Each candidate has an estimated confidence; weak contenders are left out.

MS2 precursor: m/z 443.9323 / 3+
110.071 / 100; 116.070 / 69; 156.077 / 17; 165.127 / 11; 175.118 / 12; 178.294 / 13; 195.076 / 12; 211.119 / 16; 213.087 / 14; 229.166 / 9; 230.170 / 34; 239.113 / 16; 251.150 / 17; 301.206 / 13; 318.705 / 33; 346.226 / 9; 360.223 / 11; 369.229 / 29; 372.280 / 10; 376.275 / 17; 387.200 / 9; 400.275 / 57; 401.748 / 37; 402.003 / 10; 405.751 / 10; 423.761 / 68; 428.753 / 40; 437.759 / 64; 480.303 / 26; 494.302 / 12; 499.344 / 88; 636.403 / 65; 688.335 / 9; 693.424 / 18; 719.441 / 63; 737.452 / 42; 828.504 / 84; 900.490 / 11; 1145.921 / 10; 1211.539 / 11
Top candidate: [TMT6plex]-AVVHTHLLNP (confidence 0.99)
Calculated mass: 1328.7768 Da; Error: -1.3 ppm; Termini: one end was not made by the enzyme; Residues the ladder does not order: L8-N9
Ions assigned: 110.071 immonium H; 116.070 y1; 211.119 internal-HT-CO; 213.087 y2-NH3; 230.170 cleaved tag; 239.113 internal-HT; 251.150 internal-HL; 301.206 b1; 318.705 b4 2+; 360.223 b5-H2O 2+; 369.229 b5 2+; 372.280 a2; 400.275 b2; 428.753 b6-H2O 2+; 437.759 b6 2+; 494.302 b7 2+; 499.344 b3; 636.403 b4; 719.441 b5-H2O; 737.452 b5

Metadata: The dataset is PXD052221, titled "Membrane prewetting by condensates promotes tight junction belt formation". This sample is of Canis lupus familiaris origin. Recorded for this sample: strain: MDCK-II. Digestion was done with trypsin. The instrument used was Orbitrap Fusion Lumos.